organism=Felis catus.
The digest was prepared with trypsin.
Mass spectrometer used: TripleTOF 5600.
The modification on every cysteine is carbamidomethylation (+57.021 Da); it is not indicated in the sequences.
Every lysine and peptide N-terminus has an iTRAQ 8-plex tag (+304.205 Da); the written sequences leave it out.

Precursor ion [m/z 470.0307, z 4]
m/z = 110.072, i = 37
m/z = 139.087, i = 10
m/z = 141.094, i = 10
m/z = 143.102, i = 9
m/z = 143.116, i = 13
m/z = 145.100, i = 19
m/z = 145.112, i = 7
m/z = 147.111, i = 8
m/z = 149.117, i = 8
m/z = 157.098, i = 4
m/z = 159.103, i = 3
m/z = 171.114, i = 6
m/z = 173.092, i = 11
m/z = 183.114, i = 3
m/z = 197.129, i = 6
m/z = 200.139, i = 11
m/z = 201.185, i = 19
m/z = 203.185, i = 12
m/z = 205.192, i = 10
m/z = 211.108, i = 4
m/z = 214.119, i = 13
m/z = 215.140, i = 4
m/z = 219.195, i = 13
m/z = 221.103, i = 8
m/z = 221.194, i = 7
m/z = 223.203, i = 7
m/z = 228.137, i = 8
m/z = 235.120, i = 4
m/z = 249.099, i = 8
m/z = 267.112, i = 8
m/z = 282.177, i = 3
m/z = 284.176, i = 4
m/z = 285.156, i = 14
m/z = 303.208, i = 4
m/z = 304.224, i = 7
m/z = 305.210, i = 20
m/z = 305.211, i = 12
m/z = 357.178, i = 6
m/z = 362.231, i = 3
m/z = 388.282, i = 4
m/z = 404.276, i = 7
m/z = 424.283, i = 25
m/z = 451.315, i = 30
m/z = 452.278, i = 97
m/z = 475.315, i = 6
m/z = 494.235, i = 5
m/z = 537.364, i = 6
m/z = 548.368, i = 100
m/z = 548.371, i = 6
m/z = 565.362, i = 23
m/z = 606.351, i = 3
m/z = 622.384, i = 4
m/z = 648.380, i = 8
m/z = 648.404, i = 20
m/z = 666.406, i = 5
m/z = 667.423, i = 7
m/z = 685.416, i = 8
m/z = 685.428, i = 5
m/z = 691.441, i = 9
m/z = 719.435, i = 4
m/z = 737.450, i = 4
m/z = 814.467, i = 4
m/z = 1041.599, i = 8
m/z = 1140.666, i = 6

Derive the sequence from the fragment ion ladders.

In neutral form, the 4+ precursor at m/z 470.0307 has a mass of 1876.094 Da.

y ions, from the C-terminus, starting at water plus a proton (19.018):
y1 451.315: +432.297 = K(+304.21)
y2 548.371: +97.056 = P
y3 685.428: +137.057 = H
y4 814.467: +129.039 = E
y6 1041.599: +227.132 = a gap, perhaps A + R, or L/I + N, or Q + V
y7 1140.666: +99.067 = V
Delta (MH+ - last y): 736.43 = a stretch that the mass alone does not identify

The b ions, taken from the N-terminus, build up from a proton (1.007):
b1 452.278: +451.271 = F with the terminal +304.21
b2 565.362: +113.084 = L/I
b3 666.406: +101.044 = T
b4 737.450: +71.044 = A

From these steps alone: FLTAV[227.132 Da]EHPK. L is written for L/I.

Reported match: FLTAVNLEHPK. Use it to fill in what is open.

227.132 = NL (calculated 227.127)
The peptide's calculated mass is 1876.103 Da.

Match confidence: 99%
Peak annotations: 110.072 H immonium, 285.156 internal-AVN, 305.211 tag ion, 357.178 internal-NLE, 424.283 a1, 451.315 y1, 452.278 b1, 494.235 internal-NLEH, 537.364 a2, 548.371 y2, 565.362 b2, 606.351 y8^2, 648.404 b3-H2O, 666.406 b3, 685.428 y3, 719.435 b4-H2O, 737.450 b4, 814.467 y4, 1041.599 y6, 1140.666 y7